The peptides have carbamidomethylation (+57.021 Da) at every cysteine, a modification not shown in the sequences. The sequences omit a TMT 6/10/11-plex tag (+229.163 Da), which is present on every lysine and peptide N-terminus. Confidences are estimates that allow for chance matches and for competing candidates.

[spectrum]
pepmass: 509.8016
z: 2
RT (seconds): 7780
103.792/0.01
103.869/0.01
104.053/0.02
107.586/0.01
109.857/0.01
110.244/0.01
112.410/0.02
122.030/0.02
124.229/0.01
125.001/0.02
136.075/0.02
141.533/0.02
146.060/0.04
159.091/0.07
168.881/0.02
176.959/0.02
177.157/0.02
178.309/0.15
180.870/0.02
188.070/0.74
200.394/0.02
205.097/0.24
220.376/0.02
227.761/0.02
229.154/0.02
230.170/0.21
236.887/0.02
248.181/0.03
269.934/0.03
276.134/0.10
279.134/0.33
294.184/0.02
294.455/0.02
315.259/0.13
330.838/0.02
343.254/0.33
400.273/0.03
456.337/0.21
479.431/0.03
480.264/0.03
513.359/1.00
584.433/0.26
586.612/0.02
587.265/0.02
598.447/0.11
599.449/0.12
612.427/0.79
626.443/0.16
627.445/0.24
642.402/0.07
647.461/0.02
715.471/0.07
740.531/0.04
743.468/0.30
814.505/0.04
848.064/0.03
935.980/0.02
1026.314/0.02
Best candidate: LLGVMAW
Match probability: 99%
Other candidates: nothing close
Chemical formula: C46[13C]4H80N9[15N]O10S; Precursor mass error: +0.2 ppm; Bonds covered: 6 of 6; Source protein: Large neutral amino acids transporter small subunit 2 (Slc7a8, Q9QXW9); Measured neutral mass: 1017.589 Da; Specificity: one end was not made by the enzyme; Residues the ladder does not order: none
Marked peaks: 104.053 = imm(M); 159.091 = imm(W); 205.097 = y1; 230.170 = cleaved tag; 276.134 = y2; 315.259 = a1; 343.254 = b1; 456.337 = b2; 513.359 = b3; 584.433 = a4; 612.427 = b4; 715.471 = a5; 743.468 = b5; 814.505 = b6

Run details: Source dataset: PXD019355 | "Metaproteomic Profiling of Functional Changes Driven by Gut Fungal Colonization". The biological source of the sample is Mus musculus. Experimental condition: material: jejunal tissue. Peptides were produced with trypsin as the protease. MS instrument: Orbitrap Fusion Lumos | fragmentation: HCD.